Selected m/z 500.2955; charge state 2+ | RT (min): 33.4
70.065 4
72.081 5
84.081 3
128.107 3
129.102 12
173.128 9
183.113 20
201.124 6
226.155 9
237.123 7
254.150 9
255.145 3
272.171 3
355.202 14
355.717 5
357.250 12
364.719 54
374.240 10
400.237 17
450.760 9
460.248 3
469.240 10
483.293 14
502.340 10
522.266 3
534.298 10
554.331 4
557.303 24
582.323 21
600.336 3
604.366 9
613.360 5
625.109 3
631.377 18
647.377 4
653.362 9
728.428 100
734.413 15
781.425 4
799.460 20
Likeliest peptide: VTAPEKNLK, probability 0.99
Chemical formula: C44H78N12O14
Monoisotopic mass: 998.5760 Da
Precursor mass error: +0.4 ppm
Intensity explained: 69%
Cleavages seen: 6 of 8
Organism: Mus musculus
Neutral mass: 998.576 Da
Specificity: one end was not made by the enzyme
Stretches of unproven order: N7-K9
Assignments:
70.065 4 P immonium
72.081 5 V immonium
84.081 3 K-NH3 immonium
128.107 3 none
129.102 12 y1-H2O
173.128 9 a2
183.113 20 b2-H2O
201.124 6 b2
226.155 9 none
237.123 7 none
254.150 9 b3-H2O
255.145 3 none
272.171 3 none
355.202 14 none
355.717 5 y6-H2O(2+)
357.250 12 none
364.719 54 y6(2+)
374.240 10 y3
400.237 17 y7(2+)
450.760 9 y8(2+)
460.248 3 none
469.240 10 PEKN internal
483.293 14 none
502.340 10 y4
522.266 3 none
534.298 10 none
554.331 4 none
557.303 24 none
582.323 21 PEKNL internal
600.336 3 none
604.366 9 none
613.360 5 y5-H2O
625.109 3 none
631.377 18 y5
647.377 4 none
653.362 9 none
728.428 100 y6
734.413 15 none
781.425 4 none
799.460 20 y7

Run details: The sample material stems from Mus musculus. The sample: strain: CBB6F1; material: mandible (dentary); genotype: wild type; treatment: post-mortem at 21 °C; time: 24 h post-mortem. Enzymatic digestion was performed using trypsin. For these measurements the instrument was Q Exactive.